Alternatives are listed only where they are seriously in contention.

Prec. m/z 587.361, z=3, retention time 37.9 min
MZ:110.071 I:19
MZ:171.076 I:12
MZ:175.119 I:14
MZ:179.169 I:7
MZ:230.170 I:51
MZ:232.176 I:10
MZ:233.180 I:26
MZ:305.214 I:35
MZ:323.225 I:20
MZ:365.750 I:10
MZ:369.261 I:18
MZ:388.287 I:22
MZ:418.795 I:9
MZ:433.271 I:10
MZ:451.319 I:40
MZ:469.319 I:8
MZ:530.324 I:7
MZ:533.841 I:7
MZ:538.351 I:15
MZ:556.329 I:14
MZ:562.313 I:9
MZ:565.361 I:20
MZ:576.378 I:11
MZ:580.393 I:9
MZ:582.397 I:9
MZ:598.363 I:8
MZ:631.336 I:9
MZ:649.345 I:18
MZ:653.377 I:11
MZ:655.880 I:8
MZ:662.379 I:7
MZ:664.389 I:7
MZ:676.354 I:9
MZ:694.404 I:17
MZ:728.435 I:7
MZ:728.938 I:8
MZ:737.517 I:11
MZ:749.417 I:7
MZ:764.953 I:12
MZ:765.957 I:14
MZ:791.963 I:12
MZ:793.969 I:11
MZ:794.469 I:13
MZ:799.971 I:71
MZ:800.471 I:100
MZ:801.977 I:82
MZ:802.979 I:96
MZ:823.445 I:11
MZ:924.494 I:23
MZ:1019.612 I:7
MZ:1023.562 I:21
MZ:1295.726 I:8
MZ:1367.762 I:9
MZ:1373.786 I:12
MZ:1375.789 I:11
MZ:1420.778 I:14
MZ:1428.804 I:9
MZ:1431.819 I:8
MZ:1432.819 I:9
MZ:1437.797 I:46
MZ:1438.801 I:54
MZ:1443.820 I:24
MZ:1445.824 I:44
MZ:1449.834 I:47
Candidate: (tmtpro)-K(tmtpro)VTEENK(tmtpro)
ID confidence: strong
Chemical formula: C59[13C]21H137N13[15N]6O23 | Monoisotopic mass: 1759.0661 Da | Intensity explained: 18% | Bond coverage: 6 of 6 | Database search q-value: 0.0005 | Protein: Thrombospondin-1 (THBS1, P07996) | Residues: 300-306 | Order not shown by the fragments: none
Marked peaks:
m/z 305.214: cleaved tag
m/z 369.261: b1++
m/z 418.795: b2++
m/z 451.319: y1+
m/z 469.319: b3++
m/z 533.841: b4++
m/z 565.361: y2+
m/z 598.363: b5++
m/z 694.404: y3+
m/z 737.517: b1+
m/z 823.445: y4+
m/z 924.494: y5+
m/z 1023.562: y6+

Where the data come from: The sample is from Homo sapiens. Protease used: trypsin. Run on Orbitrap Exploris 480, fragmented with HCD.